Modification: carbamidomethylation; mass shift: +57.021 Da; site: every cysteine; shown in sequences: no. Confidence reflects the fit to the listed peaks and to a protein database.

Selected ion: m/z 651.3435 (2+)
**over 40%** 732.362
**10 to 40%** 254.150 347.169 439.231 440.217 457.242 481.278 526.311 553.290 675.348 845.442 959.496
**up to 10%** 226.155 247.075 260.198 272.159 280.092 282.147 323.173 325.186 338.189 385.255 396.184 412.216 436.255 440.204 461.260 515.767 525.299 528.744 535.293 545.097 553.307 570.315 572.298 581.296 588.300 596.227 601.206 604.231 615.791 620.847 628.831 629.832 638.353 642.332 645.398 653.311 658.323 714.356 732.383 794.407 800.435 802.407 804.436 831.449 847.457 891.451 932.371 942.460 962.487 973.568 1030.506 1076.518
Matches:
1. ASLANIGSQIGDR	almost certain
Modifications: none
Monoisotopic mass: 1300.6735 Da
Explained intensity: 58%
Bond coverage: 8 of 12
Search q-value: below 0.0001
Organism: Flavobacterium johnsoniae
Observed mass: 1300.672 Da
Stretches of unproven order: A1-S2, Q9-I10, G11-R13
Identified fragments:
- 732.362: y7
- 845.442: y8
- 959.496: y9
- 457.242: b5
- 440.217: b5-NH3
- 254.150: b3-H2O
- 347.169: y3
- 439.231: b5-H2O
- 553.290: b6-NH3
- 675.348: y6
- 572.298: y11^2+
- 658.323: y6-NH3
- 515.767: y10^2+
- 570.315: b6
- 588.300: y5
- 642.332: prec-H2O^2+
- 325.186: b4-H2O
- 942.460: y9-NH3
- 714.356: y7-H2O
- 272.159: b3

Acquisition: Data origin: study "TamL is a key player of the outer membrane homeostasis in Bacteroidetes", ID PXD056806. Source organism: Flavobacterium johnsoniae. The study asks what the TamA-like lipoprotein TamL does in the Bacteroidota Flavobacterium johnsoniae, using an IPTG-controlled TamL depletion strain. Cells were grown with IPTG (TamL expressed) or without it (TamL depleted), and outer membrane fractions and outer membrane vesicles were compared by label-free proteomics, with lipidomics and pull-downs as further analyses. Experimental condition: medium: CYE medium. Digest: trypsin. The mass spectrometer was timsTOF Pro.